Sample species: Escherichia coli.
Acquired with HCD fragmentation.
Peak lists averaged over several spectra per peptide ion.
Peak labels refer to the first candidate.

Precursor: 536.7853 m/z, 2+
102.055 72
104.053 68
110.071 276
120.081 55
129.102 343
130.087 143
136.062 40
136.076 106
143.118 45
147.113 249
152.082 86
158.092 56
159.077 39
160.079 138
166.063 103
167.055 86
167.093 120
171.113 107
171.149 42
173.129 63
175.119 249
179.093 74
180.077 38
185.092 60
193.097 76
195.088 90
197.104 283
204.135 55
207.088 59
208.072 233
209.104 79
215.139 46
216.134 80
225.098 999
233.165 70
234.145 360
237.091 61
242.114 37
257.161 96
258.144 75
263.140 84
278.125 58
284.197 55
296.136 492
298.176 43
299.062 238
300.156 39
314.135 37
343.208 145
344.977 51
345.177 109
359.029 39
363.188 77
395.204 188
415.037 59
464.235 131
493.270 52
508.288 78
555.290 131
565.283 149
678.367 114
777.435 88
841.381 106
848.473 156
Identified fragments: 147.113 y1, 234.145 y2, 363.188 y3, 464.235 y4, 565.283 y5, 678.367 y6, 777.435 y7, 848.473 y8, 493.270 y9++, 225.098 b2, 296.136 b3, 395.204 b4, 508.288 b5, 129.102 y1-H2O, 130.087 y1-NH3, 216.134 y2-H2O, 345.177 y3-H2O, 207.088 b2-H2O, 278.125 b3-H2O, 197.104 a2, 143.118 internal AV-CO, 171.113 internal AV, 209.104 internal HA, 215.139 internal LT, 284.197 internal AVL, 102.055 imm. E, 110.071 imm. H
Leading candidate: SHAVLTTESK (0.99)
Modified residues: none
Formula: C45H77N13O17
Share of listed intensity explained: 61%